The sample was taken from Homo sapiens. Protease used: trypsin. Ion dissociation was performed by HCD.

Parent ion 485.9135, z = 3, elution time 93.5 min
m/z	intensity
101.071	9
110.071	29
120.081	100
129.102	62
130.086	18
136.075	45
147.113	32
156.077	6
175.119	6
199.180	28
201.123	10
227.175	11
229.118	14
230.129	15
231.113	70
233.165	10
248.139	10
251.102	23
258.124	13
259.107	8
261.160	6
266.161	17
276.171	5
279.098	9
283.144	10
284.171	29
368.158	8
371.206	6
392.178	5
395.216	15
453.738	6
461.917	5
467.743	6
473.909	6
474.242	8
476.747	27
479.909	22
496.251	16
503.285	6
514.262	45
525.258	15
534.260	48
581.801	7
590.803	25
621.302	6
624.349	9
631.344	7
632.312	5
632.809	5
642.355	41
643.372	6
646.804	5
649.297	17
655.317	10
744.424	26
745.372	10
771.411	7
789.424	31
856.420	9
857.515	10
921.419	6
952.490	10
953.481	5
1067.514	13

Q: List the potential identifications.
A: {"QFLDYFKTEHK": 0.99}

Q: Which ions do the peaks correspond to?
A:
147.113 → y1
284.171 → y2
514.262 → y4
642.355 → y5
789.424 → y6
395.216 → y6++
952.490 → y7
476.747 → y7++
1067.514 → y8
534.260 → y8++
590.803 → y9++
655.317 → b10++
129.102 → y1-H2O
130.086 → y1-NH3
266.161 → y2-H2O
496.251 → y4-H2O
624.349 → y5-H2O
771.411 → y6-H2O
467.743 → y7-H2O++
525.258 → y8-H2O++
581.801 → y9-H2O++
258.124 → b2-H2O
259.107 → b2-NH3
371.206 → b3-H2O
649.297 → b5-H2O
646.804 → b10-NH3++
101.071 → a1
248.139 → a2
479.909 → p-H2O+++
201.123 → int. LD-CO
229.118 → int. LD
233.165 → int. FL-CO
251.102 → int. DY-CO
261.160 → int. FL
276.171 → int. FK
279.098 → int. DY
368.158 → int. TEH
392.178 → int. LDY
110.071 → immonium H
120.081 → immonium F
136.075 → immonium Y

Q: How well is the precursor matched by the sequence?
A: -0.5 ppm, based on a calculated m/z of 485.9137.

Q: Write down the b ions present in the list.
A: b10.

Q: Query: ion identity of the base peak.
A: m/z 120.081 is due to immonium F, that is, the immonium ion of phenylalanine.